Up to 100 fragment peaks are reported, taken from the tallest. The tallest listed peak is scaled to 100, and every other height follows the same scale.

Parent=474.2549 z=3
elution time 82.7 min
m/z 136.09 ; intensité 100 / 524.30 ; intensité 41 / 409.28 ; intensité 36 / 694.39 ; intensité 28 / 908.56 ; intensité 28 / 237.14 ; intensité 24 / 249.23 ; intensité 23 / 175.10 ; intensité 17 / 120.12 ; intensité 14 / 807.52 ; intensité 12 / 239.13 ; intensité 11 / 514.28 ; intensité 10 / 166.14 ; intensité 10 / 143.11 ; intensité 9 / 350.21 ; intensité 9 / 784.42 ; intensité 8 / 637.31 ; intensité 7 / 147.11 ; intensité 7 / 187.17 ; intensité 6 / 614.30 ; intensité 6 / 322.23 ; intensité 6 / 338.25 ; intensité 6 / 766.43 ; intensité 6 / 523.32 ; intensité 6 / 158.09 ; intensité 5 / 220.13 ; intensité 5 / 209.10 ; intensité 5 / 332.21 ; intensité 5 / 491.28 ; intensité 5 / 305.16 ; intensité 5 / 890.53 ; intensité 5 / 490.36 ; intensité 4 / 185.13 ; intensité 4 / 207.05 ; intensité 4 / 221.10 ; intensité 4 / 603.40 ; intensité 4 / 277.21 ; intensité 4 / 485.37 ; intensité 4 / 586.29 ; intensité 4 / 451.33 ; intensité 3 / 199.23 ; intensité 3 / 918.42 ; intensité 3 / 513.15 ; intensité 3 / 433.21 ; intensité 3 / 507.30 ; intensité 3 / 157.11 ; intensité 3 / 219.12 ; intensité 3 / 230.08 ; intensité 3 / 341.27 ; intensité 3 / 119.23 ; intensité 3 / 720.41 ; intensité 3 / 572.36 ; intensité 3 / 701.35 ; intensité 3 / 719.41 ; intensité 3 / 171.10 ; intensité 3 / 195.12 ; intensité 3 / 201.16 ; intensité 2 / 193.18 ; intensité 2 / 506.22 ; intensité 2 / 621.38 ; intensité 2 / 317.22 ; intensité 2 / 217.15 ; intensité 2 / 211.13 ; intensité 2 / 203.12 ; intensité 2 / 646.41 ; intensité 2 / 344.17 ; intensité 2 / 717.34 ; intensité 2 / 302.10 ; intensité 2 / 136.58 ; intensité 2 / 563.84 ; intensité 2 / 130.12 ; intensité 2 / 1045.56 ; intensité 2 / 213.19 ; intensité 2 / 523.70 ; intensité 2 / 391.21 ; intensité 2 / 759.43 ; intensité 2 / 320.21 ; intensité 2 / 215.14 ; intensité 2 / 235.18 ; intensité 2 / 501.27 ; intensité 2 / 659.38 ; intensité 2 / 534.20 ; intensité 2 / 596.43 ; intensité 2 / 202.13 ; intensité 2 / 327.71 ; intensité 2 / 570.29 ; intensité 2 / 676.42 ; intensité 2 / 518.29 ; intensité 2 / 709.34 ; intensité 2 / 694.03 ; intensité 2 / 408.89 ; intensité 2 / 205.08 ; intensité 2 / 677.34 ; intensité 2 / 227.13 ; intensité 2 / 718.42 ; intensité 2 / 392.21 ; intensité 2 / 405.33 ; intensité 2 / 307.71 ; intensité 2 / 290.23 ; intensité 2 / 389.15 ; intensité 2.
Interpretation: YLVHTLGIDSFR
Posterior probability: 0.99
Formula: C66H101N17O18
Precursor mass error: -5.7 ppm
Explained intensity: 59%
Observed mass: 1419.743 Da
Peak identities: y1 (175.10), y2 (322.23), y3 (409.28), y4 (524.30), y5 (637.31), y6 (694.39), y7 (807.52), y8 (908.56), y9 (1045.56), y9^2 (523.32), b2 (277.21), b5 (614.30), b7 (784.42), y1-H2O (157.11), y1-NH3 (158.09), y2-NH3 (305.16), y8-H2O (890.53), y9-H2O^2 (514.28), b7-H2O (766.43), a2 (249.23), F immonium (120.12), Y immonium (136.09)

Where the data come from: The sample originates from Prymnesium parvum. Experimental condition: strain: 12B1; material: lyophilized cell pellet; extract: tryptic peptides (urea/SDS lysate). The proteins had been digested by trypsin. Note that the data were acquired on Orbitrap Fusion with HCD fragmentation. Expect fragment mass errors of up to 0.5 m/z.